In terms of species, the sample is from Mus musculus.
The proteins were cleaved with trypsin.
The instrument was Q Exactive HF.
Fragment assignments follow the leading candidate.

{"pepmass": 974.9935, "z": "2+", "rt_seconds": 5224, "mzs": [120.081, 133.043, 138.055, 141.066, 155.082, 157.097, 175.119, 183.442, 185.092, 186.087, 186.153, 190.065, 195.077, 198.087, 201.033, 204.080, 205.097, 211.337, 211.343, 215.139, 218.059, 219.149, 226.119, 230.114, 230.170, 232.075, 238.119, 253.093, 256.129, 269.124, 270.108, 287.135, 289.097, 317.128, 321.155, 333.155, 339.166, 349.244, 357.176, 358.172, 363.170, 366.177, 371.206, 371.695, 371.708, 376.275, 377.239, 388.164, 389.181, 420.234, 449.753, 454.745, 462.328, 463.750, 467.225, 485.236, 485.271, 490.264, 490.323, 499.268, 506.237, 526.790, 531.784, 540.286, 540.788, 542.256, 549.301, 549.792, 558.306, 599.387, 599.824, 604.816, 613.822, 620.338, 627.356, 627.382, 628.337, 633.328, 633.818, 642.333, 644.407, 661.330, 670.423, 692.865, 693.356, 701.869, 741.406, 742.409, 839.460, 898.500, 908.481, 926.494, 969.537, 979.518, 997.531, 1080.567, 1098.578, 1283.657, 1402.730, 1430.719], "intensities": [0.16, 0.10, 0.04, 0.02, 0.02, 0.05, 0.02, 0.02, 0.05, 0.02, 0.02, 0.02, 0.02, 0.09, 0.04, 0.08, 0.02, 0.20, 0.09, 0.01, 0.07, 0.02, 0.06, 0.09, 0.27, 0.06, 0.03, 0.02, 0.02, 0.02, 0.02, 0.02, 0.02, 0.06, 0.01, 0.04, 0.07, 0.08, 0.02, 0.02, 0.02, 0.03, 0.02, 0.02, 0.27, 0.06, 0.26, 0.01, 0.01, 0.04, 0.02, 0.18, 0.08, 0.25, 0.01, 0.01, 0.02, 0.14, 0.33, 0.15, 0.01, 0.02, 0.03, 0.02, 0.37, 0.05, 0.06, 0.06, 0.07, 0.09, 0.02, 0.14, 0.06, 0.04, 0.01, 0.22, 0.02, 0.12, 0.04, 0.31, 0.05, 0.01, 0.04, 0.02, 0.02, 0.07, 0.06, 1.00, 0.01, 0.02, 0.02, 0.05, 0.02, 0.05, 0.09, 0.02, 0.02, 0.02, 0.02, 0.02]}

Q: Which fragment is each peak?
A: 120.08 -> imm. F; 133.04 -> imm. C(cam); 157.10 -> internal-VG; 185.09 -> internal-PS; 186.09 -> internal-QG; 190.07 -> internal-GC(+57.02)-28; 204.08 -> internal-C(+57.02)A-28; 205.10 -> internal-GF; 218.06 -> internal-GC(+57.02); 230.11 -> internal-TQ; 230.17 -> intact tag; 232.08 -> internal-C(+57.02)A; 238.12 -> internal-PSA-18; 253.09 -> internal-HD; 256.13 -> internal-PSA; 269.12 -> internal-TQG-18; 287.14 -> internal-TQG; 289.10 -> internal-GC(+57.02)A; 317.13 -> internal-VGC(+57.02); 333.16 -> internal-QGF; 349.24 -> a1; 357.18 -> internal-PSAT; 358.17 -> internal-ATQG; 363.17 -> y3; 366.18 -> internal-LHD; 377.24 -> b1; 388.16 -> internal-VGC(+57.02)A; 462.33 -> a2; 485.24 -> internal-PSATQ; 490.32 -> b2; 540.79 -> b8-18^2; 542.26 -> internal-PSATQG; 549.79 -> b8^2; 599.39 -> a3; 604.82 -> b9-18^2; 613.82 -> b9^2; 627.38 -> b3; 633.33 -> b10-18^2; 633.82 -> b10-17^2; 642.33 -> b10^2; 742.41 -> b4; 839.46 -> b5; 898.50 -> a6; 908.48 -> b6-18; 926.49 -> b6; 969.54 -> a7; 979.52 -> b7-18; 997.53 -> b7; 1080.57 -> b8-18; 1098.58 -> b8; 1283.66 -> b10; 1402.73 -> a11; 1430.72 -> b11

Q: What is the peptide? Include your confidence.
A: (+229.16)-FLHDPSATQGFVGC(+57.02)AL
Conf.: 0.99

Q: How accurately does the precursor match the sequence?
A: Computed m/z 974.9931, giving +0.4 ppm error.

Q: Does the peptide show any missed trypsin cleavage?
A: Zero.

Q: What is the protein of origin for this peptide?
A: Selenium-binding protein 2 (Selenbp2, Q63836), residues 255 to 270 (not unique: other genes encoding it, 1).